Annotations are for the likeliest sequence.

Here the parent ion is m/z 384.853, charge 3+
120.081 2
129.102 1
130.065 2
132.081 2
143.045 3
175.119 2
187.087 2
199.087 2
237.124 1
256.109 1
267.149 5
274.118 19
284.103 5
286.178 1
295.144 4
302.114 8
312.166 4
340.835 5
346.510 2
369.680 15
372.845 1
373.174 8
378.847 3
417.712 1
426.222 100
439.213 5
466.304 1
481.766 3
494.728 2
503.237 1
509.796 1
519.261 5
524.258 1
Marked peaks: y1 +R = 175.119, y4++ +RYE = 312.166, y5++ +D = 369.680, y6++ +L = 426.222, y7++ +W = 519.261, y7+++ = 346.510, b2 +DW = 302.114, y6-NH3++ = 417.712, b2-H2O = 284.103, a2 = 274.118, p-H2O+++ = 378.847
Ranked matches: {"DWLDRYER": "99%"}
Mods: none
Molecular formula: C51H73N15O16
Calculated mass: 1151.5360 Da
Intensity explained: 75%
Cleavages seen: 5 of 7
Measured neutral mass: 1151.537 Da

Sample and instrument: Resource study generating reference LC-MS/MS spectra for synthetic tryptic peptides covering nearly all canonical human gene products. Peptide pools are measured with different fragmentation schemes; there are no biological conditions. Recorded for this sample: run type: standard. The fragments were produced by HCD. Sample: chemically synthesised peptides.